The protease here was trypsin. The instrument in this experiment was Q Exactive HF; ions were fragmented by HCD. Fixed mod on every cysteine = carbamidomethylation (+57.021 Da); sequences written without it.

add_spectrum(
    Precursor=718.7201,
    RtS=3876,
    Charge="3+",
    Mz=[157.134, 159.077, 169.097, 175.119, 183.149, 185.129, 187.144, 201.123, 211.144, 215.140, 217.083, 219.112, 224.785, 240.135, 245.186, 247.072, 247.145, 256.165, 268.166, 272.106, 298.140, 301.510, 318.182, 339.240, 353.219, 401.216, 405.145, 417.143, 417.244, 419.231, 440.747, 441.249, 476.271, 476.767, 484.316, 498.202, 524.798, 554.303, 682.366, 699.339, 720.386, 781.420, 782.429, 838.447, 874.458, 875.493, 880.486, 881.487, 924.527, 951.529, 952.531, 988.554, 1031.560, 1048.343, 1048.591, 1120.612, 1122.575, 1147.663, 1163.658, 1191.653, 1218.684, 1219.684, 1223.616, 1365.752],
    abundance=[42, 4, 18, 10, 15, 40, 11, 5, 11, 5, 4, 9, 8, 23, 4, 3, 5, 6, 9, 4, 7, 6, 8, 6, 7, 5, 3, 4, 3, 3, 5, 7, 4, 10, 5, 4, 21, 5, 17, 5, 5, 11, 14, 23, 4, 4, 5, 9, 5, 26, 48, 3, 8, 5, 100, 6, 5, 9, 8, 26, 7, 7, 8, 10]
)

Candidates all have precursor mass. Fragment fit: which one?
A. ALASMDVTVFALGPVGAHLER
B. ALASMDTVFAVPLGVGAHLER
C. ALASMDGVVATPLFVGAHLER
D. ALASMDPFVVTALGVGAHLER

B
For the b and y ions, the match counts are 10 for A, 15 for B, 7 for C and 10 for D.

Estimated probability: 99%
Ions assigned: 1048.591 y10+, 157.134 a2+, 185.129 b2+, 951.529 y9+, 838.447 y8+, 524.798 y10++, 682.366 y6+, 183.149 PL-CO internal, 781.420 y7+, 211.144 PL internal, 1365.752 y13+, 175.119 y1+, 268.166 AVP internal, 219.112 FA internal, 1147.663 y11+, 318.182 VFA internal, 1031.560 y10-NH3+, 1219.684 y12+ M+1, 1218.684 y12+, 256.165 b3+, 201.123 TV internal, 247.145 VF internal, 554.303 y4+, 217.083 DT internal, 476.271 y9++, 159.077 AS internal, 417.244 y3+, 247.072 MD internal, 405.145 ASMD internal, 419.231 TVFA internal